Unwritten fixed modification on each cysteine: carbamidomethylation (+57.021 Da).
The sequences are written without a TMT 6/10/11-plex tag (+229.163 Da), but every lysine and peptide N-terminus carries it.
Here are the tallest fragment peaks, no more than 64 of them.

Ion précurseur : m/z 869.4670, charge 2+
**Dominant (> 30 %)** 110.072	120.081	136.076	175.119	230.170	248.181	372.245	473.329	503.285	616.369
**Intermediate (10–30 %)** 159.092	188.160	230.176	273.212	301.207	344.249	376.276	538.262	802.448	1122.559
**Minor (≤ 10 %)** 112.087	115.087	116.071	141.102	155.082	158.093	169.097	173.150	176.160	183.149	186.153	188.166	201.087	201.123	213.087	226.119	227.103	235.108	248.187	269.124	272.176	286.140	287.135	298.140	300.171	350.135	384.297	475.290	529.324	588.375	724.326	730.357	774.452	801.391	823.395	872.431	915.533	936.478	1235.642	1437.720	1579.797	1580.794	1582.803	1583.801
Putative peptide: AAMIWIVGEYAER (99%)
Formula: C77[13C]4H125N18[15N]O21S
Monoisotopic mass: 1736.9123 Da
Mass error: +4.1 ppm
Bonds covered: 9 of 12
Observed mass: 1736.919 Da
Peak identities:
intact tag: 230.170
b3: 503.285
b2: 372.245
b4: 616.369
imm. Y: 136.076
y1: 175.119
b1: 301.207
b5: 802.448
imm. W: 159.092
a1: 273.212
y4: 538.262
a2: 344.249
y9: 1122.559
b6: 915.533
a3: 475.290
y1-NH3: 158.093
internal-IW: 300.171
y8: 936.478
y7: 823.395
a4: 588.375
a5: 774.452
y10: 1235.642
y12: 1437.720
internal-IW-CO: 272.176
internal-AE: 201.087
internal-VGE: 286.140
internal-GEY: 350.135
y6: 724.326
imm. R-NH3: 112.087
y2-NH3: 287.135
internal-YA: 235.108

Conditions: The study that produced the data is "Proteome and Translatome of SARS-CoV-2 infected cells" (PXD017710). The material is from Homo sapiens. Recorded for this sample: run type: fraction series; material: cells; fraction: 6. Protein cleavage by trypsin. Tandem mass spectra were obtained on Q Exactive HF by means of HCD fragmentation.